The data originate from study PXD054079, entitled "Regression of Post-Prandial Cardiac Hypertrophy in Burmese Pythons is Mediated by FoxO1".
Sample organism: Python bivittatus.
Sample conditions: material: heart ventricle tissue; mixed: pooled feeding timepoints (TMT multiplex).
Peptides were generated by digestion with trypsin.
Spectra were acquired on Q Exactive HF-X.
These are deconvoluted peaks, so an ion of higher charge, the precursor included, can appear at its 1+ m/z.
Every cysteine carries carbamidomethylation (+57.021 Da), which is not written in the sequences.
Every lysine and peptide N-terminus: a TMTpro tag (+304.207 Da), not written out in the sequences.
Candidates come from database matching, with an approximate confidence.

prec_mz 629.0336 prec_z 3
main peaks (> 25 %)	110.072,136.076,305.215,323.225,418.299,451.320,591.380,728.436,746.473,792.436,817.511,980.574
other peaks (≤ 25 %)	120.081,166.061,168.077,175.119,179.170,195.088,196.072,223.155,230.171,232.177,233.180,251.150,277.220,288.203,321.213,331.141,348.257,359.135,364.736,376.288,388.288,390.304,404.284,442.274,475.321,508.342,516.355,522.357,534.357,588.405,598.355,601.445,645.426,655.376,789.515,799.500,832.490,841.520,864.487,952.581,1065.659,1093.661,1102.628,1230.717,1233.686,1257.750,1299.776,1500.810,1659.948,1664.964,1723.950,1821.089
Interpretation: LGLGTAYIHGM[Oxidation]K [99%]
PTMs: oxidation on M11 | Chemical formula: C73[13C]14H143N17[15N]4O22S | Monoisotopic mass: 1884.0788 Da | Mass error: +0.1 ppm | Matched intensity: 71% | Bonds covered: 11 of 11 | Protein's organism: Python bivittatus | Neutral mass: 1884.079 Da
Interpreted peaks: 110.072 [imm(H)] | 136.076 [imm(Y)] | 195.088 [HG internal] | 223.155 [IH-CO internal] | 251.150 [IH internal] | 305.215 [tag ion] | 390.304 [a1] | 418.299 [b1] | 451.320 [y1] | 475.321 [b2] | 534.357 [y2-CH4SO] | 588.405 [b3] | 591.380 [y3-CH4SO] | 598.355 [y2] | 645.426 [b4] | 655.376 [y3] | 728.436 [y4-CH4SO] | 746.473 [b5] | 789.515 [a6] | 792.436 [y4] | 799.500 [b6-H2O] | 817.511 [b6] | 841.520 [y5-CH4SO] | 952.581 [a7] | 980.574 [b7] | 1065.659 [a8] | 1093.661 [b8] | 1230.717 [b9] | 1233.686 [y9-CH4SO]